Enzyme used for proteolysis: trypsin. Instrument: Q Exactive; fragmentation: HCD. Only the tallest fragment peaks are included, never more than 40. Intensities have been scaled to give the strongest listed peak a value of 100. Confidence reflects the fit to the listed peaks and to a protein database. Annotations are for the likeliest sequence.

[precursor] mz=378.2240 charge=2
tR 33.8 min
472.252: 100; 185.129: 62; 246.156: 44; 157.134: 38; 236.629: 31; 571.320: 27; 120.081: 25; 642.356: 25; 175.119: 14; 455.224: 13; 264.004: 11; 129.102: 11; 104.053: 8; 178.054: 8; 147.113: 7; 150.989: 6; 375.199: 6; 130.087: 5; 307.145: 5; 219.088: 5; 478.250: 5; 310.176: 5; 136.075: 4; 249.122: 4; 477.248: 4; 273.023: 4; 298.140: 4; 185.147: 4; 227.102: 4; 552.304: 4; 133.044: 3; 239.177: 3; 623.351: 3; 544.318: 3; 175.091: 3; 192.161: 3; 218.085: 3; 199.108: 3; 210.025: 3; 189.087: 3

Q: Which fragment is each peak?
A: 175.12: y1; 246.16: y2; 375.20: y3; 472.25: y4; 236.63: y4(2+); 571.32: y5; 642.36: y6; 185.13: b2; 455.22: y4-17; 157.13: a2; 199.11: internal PE-28; 227.10: internal PE; 298.14: internal PEA

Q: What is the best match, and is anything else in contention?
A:
1) LAVPEAR [99%]

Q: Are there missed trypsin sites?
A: None.

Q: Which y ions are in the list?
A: y1, y2, y3, y4, y5 and y6.

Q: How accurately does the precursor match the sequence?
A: Theory gives m/z 378.2241; the error is then -0.4 ppm.

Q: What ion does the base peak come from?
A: The peak at m/z 472.252 belongs to y4, i.e. the last 4 residues (PEAR), charge 1+.